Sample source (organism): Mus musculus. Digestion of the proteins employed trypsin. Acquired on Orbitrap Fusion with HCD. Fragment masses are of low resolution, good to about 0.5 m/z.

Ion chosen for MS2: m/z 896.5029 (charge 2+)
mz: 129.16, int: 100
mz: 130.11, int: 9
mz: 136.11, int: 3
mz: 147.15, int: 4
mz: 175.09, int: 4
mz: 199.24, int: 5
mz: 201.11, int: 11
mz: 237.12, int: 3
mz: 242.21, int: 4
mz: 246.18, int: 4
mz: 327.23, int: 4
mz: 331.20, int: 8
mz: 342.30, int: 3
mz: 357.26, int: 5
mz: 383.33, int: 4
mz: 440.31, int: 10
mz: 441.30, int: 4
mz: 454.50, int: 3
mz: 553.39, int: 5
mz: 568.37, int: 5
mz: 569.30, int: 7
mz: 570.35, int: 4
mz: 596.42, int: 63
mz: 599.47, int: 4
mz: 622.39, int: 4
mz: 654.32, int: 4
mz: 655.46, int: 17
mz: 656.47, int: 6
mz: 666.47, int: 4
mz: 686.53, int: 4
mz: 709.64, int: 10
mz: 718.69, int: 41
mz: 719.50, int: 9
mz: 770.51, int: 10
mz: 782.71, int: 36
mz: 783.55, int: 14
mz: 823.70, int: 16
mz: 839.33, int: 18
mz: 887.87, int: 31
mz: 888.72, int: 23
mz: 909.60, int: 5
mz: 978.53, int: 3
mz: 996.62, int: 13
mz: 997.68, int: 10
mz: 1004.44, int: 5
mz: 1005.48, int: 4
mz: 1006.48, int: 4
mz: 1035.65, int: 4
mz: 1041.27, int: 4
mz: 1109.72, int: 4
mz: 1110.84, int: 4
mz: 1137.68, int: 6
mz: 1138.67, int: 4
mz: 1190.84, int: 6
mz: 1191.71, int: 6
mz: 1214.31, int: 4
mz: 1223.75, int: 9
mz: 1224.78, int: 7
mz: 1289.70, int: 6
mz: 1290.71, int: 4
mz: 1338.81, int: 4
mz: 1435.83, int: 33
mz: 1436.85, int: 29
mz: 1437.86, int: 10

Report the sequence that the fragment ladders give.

A precursor at m/z 896.5029 with charge 2+ means a neutral mass of 1790.991 Da.

y ladder from the C-terminus, baseline water + proton = 19.018:
y1 147.15: +128.13 = K/Q
y2 246.18: +99.03 = V
y3 383.33: +137.15 = H
y4 440.31: +56.98 = G
y5 568.37: +128.06 = K/Q
y6 655.46: +87.09 = S
y7 770.51: +115.05 = D
y9 996.62: +226.11 = possibly E + P, or L/I + L/I (order not shown)
y10 1109.72: +113.10 = L/I
y11 1223.75: +114.03 = N
y12 1338.81: +115.06 = D
y13 1435.83: +97.02 = P
Last y -> MH+ (whole peptide): 356.17 = a gap (residues unknown)

Take a proton (1.007) as the start and read the b series from the N-terminus:
b? 357.26: +356.25 = a gap (residues unknown)
b? 569.30: +212.04 = possibly D + P, or L/I + V (order not shown)
b? 909.60: +340.30 = a gap (residues unknown)
b? 1137.68: +228.08 = possibly D + L/I, or E + V, or M + P, or N + N (order not shown)

Across the two ladders, b 909.60 to the complement of y 996.62: 113.21 = L/I
Across the two ladders, b 909.60 to the complement of y 770.51: 112.90 = L/I

That gives [gap 356.25]PDNLLLDS(K/Q)GHV(K/Q); these steps do not settle the rest. Read L as L or I.

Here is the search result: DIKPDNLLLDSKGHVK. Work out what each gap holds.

356.25 = DIK (calculated 356.206)
Calculated mass 1790.989 Da; observed 1790.991 Da.

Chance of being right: 99%
Explained peaks:
- y1-18, 129.16
- y13^2, 718.69
- y14^2, 782.71
- y13, 1435.83
- parent-18^2, 887.87
- y13 iso1, 1436.85
- y15^2, 839.33
- y6, 655.46
- b15^2, 823.70
- y9, 996.62
- a2, 201.11
- y13-18^2, 709.64
- y4, 440.31
- y9 iso1, 997.68
- y7, 770.51
- y11, 1223.75
- b5, 569.30
- y6 iso1, 656.47
- b10, 1137.68
- y5, 568.37
- b3, 357.26
- b8, 909.60
- y10, 1109.72
- b10 iso1, 1138.67
- y1, 147.15
- b6-17, 666.47
- y2, 246.18
- y3, 383.33
- y4 iso1, 441.30
- y12, 1338.81
- y9-18, 978.53